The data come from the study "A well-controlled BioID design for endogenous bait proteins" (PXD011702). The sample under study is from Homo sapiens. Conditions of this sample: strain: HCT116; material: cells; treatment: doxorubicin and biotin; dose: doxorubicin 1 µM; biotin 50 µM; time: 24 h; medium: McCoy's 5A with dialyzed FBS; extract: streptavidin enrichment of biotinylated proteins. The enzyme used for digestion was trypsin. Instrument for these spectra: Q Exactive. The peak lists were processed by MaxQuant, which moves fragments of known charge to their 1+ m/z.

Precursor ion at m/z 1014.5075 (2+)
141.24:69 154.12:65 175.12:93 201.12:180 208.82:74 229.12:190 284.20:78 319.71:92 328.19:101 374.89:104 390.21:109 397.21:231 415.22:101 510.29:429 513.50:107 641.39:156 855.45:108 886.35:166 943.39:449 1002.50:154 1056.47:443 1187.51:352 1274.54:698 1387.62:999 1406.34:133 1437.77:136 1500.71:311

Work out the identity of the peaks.
175.12 y1 +R; 390.21 y3 +NT; 886.35 y7; 943.39 y8 +G; 1056.47 y9 +L; 1187.51 y10 +M; 1274.54 y11 +S; 1387.62 y12 +L; 1500.71 y13 +L; 229.12 b2 +N[+0.9840]I; 328.19 b3 +V; 415.22 b4 +S; 641.39 b6 +LL; 397.21 b4-H2O; 510.29 b5-H2O; 201.12 a2

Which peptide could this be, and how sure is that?
N[+0.9840]IVSLLLSMLGHDEDNTR
Chance of being right: 0.98
Close rivals: -